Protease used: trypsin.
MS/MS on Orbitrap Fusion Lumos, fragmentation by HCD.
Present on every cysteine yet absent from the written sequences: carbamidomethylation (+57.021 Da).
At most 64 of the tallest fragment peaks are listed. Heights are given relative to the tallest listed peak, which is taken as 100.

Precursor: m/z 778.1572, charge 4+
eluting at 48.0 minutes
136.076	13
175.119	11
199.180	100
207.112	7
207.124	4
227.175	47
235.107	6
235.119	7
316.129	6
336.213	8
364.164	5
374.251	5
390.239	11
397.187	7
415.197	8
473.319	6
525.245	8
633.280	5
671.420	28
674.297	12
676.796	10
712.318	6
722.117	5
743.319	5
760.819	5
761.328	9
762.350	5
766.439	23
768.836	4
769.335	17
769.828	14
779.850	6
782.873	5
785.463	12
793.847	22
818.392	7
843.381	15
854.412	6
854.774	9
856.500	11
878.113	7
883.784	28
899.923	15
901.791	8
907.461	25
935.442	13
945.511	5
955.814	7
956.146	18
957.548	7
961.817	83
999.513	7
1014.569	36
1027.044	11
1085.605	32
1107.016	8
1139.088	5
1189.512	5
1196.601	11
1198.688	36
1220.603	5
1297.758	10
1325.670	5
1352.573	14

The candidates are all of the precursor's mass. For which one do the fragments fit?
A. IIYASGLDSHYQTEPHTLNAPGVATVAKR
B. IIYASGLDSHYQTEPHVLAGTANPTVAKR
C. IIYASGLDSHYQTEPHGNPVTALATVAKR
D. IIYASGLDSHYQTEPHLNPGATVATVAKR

B, IIYASGLDSHYQTEPHVLAGTANPTVAKR.

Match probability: 99%
Explained peaks: y1 = 175.119, y3 = 374.251, y4 = 473.319, y6 = 671.420, y6++ = 336.213, y7 = 785.463, y8 = 856.500, y9 = 957.548, y10 = 1014.569, y11 = 1085.605, y12 = 1198.688, y13 = 1297.758, y15++ = 766.439, y18++ = 945.511, y19++ = 1027.044, y21++ = 1139.088, y22++ = 1196.601, y24+++ = 854.774, y25+++ = 883.784, y26+++ = 907.461, y27+++ = 961.817, y28+++ = 999.513, b2 = 227.175, b3 = 390.239, b11 = 1220.603, a2 = 199.180, int(YA-CO) = 207.112, int(PH-CO) = 207.124, int(YA) = 235.107, int(PH) = 235.119, int(EPH) = 364.164, Y immonium = 136.076